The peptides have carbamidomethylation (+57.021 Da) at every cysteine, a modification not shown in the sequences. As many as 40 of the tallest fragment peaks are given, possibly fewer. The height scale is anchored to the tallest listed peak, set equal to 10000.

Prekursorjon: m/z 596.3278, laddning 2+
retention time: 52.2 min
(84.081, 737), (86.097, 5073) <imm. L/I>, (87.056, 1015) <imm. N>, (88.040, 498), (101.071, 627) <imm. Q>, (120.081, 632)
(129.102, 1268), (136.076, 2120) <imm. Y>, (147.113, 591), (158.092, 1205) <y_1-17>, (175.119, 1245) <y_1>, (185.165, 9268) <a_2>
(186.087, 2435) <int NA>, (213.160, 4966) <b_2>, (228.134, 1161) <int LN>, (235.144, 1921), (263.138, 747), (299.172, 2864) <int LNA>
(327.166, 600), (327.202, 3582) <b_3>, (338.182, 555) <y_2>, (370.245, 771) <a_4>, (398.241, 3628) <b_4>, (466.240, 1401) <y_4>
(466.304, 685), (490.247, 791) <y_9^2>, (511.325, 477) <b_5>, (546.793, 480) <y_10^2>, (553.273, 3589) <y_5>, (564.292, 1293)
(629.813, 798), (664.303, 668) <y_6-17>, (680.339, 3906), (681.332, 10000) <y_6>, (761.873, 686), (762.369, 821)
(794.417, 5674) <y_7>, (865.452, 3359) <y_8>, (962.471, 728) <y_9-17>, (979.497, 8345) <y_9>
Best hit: VLNAIQSGAYR
Est. probability: 99%
Modifications: none; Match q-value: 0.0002; Neutral mass: 1190.641 Da

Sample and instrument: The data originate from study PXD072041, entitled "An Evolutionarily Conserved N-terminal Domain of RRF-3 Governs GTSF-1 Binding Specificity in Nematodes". Species listed for the study: Caenorhabditis briggsae and Pristionchus pacificus. Experimental condition: material: whole animals (gravid adults); genotype: wild type; treatment: IgG control (rabbit IgG); time: adult; extract: immunoprecipitation. Proteolytic enzyme: trypsin. The measurements used Q Exactive Plus as the mass spectrometer and HCD for fragmentation.